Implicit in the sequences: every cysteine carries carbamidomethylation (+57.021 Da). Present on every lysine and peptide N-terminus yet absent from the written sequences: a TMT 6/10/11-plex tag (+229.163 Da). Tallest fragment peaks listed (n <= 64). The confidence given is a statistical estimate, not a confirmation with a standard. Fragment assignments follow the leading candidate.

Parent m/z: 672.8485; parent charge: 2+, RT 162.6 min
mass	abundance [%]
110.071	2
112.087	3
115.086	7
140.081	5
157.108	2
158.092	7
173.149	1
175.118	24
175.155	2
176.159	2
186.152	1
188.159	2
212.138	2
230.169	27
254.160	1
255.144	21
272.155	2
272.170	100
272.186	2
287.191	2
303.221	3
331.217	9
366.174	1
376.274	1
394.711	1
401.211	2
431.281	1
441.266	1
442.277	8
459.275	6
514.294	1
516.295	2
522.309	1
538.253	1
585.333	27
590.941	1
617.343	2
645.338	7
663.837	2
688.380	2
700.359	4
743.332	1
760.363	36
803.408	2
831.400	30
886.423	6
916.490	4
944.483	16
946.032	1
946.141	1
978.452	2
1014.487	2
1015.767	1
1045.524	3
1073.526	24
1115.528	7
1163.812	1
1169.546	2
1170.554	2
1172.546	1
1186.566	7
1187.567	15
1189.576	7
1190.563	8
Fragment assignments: 112.087 imm. R-NH3, 157.108 y1-H2O, 158.092 y1-NH3, 175.118 y1, 230.169 cleaved tag, 254.160 y2-H2O, 255.144 y2-NH3, 272.170 y2, 303.221 a1, 331.217 b1, 401.211 y3, 431.281 a2, 441.266 b2-H2O, 459.275 b2, 514.294 y4, 516.295 b3, 585.333 y5, 617.343 a4, 645.338 b4, 663.837 prec-H2O^2, 700.359 y6, 743.332 b5-NH3, 760.363 b5, 803.408 a6, 831.400 b6, 886.423 y8, 916.490 a7, 944.483 b7, 1014.487 y9, 1073.526 b8
Rank 1: TQGEDALEPR
Certainty: 0.99
Mods: only the fixed ones; Mass error: -4.4 ppm; Matched intensity: 78%; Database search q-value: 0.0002; Stretches of unproven order: none

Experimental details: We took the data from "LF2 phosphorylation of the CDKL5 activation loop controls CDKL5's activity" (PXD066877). Biological source: Chlamydomonas reinhardtii. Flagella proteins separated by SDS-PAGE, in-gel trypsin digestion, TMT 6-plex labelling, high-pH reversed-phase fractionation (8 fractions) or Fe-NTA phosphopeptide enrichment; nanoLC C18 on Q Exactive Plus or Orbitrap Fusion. Sample conditions: method: TMT 6-plex, Q Exactive Plus. Proteins were proteolysed with trypsin. The fragments were produced by HCD.